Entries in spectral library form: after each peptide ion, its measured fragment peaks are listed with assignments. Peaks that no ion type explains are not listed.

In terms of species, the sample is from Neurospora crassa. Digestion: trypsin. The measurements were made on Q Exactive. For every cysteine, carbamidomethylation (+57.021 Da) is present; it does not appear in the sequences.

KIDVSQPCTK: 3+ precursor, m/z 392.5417
616.276[22.71](y5-17)  525.301[9.19](b5-18)  505.244[100.00](y4)
456.283[25.22](b4)  428.288[27.34](a4)  408.191[49.90](y3)
359.139[17.11](internal PCT)  357.214[29.47](b3)  340.187[10.14](b3-17)
339.203[12.30](b3-18)  263.156[13.88](b5-18^2)  253.126[20.35](y4^2)
248.161[32.45](y2)  230.147[11.65](y2-18)  214.192[10.12](a2)
147.113[36.06](y1)  130.087[29.27](y1-17)  129.103[95.95](y1-18)
101.108[10.40](a1)  101.072[55.27](imm. Q)
Assignment confidence: 99%

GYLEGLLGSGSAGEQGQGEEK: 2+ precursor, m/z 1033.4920
1433.624[20.26](y15)  1320.573[73.63](y14)  1263.531[25.78](y13)
1176.495[24.07](y12)  961.428[44.14](y9)  775.358[9.94](y7)
758.329[25.68](y7-17)  757.341[9.80](y7-18)  647.300[70.36](y6)
633.327[11.28](b6)  615.311[10.13](b6-18)  605.333[35.86](a6)
573.250[11.18](y5-17)  520.239[22.35](b5)  502.226[22.73](b5-18)
492.243[20.09](a5)  462.222[37.99](y4)  334.179[36.82](b3)
300.155[91.70](internal LEG)  276.156[25.63](y2)  258.144[28.69](y2-18)
243.134[31.71](internal LE)  221.092[60.99](b2)  215.139[10.96](internal LE-28)
193.098[40.80](a2)  187.072[24.56](internal EG)  171.112[9.52](internal GL)
147.113[30.05](y1)  143.118[20.14](internal GL-28)  136.076[64.01](imm. Y)
130.087[18.04](y1-17)  129.103[100.00](y1-18)
Assignment confidence: 99%

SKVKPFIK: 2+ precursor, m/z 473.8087
731.484[7.07](y6)  632.417[4.38](y5)  504.322[18.65](y4)
486.312[4.71](y4-18)  443.299[2.77](b4)  358.212[7.65](internal PFI)
315.202[3.61](b3)  297.192[4.43](b3-18)  260.197[7.07](y2)
216.134[10.93](b2)  199.107[2.75](b2-17)  198.124[3.46](b2-18)
147.113[20.09](y1)  130.087[21.45](y1-17)  129.103[100.00](y1-18)
120.081[6.70](imm. F)
Assignment confidence: 99%

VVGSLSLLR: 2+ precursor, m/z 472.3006
844.526[17.20](y8)  745.458[100.00](y7)  727.449[10.07](y7-18)
688.436[8.00](y6)  601.407[6.74](y5)  488.320[14.54](y4)
288.203[4.88](y2)  271.177[8.94](y2-17)  258.145[4.80](internal GSL)
240.135[10.05](internal GSL-18)  199.145[16.63](b2)  175.119[49.02](y1)
171.149[88.23](a2)  158.093[8.97](y1-17)  112.087[4.93](imm. R-17)
Assignment confidence: 99%